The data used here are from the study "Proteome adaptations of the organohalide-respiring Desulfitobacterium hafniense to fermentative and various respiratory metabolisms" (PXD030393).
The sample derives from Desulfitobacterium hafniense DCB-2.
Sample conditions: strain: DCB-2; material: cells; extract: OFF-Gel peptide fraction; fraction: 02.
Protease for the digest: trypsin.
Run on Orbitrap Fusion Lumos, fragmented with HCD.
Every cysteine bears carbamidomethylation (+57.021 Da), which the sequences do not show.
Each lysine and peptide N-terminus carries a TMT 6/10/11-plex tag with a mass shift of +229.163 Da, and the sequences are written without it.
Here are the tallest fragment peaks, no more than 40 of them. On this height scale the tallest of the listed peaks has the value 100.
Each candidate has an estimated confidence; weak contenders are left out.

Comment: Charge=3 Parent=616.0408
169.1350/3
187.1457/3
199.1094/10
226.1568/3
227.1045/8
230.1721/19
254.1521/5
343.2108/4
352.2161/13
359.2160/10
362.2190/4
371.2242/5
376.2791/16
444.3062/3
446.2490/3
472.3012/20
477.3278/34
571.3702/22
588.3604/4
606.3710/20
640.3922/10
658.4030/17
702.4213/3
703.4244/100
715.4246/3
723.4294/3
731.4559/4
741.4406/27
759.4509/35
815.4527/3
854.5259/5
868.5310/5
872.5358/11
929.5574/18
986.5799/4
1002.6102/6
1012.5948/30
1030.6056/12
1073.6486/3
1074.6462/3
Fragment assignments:
* 376.2791 = y1
* 477.3278 = y2
* 606.3710 = y3
* 703.4244 = y4
* 352.2161 = y4(2+)
* 359.2160 = b1
* 472.3012 = b2
* 571.3702 = b3
* 658.4030 = b4
* 759.4509 = b5
* 872.5358 = b6
* 929.5574 = b7
* 1030.6056 = b8
* 588.3604 = y3-H2O
* 343.2108 = y4-H2O(2+)
* 640.3922 = b4-H2O
* 741.4406 = b5-H2O
* 854.5259 = b6-H2O
* 1012.5948 = b8-H2O
* 444.3062 = a2
* 731.4559 = a5
* 1002.6102 = a8
* 199.1094 = int(PE-CO)
* 227.1045 = int(PE)
* 230.1721 = cleaved tag
Likeliest peptide: EIVSTLGTIPETK
Estimated confidence: confident
Molecular formula: C77[13C]8H146N16[15N]2O26; Error: +7.6 ppm; Share of listed intensity explained: 90%; Backbone bonds with an ion: 12 of 12; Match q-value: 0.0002; Protein match: Uncharacterized protein (Dhaf_4247, B8FUI4); Measured neutral mass: 1845.101 Da